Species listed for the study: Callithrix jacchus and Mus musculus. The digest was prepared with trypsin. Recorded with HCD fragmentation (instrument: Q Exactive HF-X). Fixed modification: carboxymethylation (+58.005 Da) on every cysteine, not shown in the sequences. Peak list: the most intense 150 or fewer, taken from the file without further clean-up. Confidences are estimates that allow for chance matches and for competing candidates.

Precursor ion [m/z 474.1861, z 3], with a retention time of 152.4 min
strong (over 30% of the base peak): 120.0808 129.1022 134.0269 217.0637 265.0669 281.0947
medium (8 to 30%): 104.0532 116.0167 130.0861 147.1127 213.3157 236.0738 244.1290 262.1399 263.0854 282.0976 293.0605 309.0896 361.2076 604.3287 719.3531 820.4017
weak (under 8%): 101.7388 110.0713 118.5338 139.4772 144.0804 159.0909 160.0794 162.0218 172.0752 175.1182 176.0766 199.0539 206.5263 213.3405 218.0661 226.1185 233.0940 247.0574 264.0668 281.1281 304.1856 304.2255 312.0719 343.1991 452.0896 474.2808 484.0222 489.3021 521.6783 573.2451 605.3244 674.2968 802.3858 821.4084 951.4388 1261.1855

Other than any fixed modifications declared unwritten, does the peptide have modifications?
No, none.

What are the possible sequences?
CFCMTDDKVDK (confidence 0.99)

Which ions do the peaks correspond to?
104.0532 -> imm(M) | 120.0808 -> imm(F) | 129.1022 -> y1-H2O+ | 130.0861 -> y1-NH3+ | 134.0269 -> a1+ | 147.1127 -> y1+ | 233.0940 -> int. MT | 244.1290 -> y2-H2O+ | 262.1399 -> y2+ | 265.0669 -> int. CM-CO | 281.0947 -> a2+ | 282.0976 -> a2+ 13C | 293.0605 -> int. CM | 309.0896 -> b2+ | 343.1991 -> y3-H2O+ | 361.2076 -> y3+ | 452.0896 -> b3-H2O+ | 489.3021 -> y4+ | 604.3287 -> y5+ | 719.3531 -> y6+ | 802.3858 -> y7-H2O+ | 820.4017 -> y7+ | 821.4084 -> y7+ 13C | 951.4388 -> y8+

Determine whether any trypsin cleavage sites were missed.
The count is 1, after K8.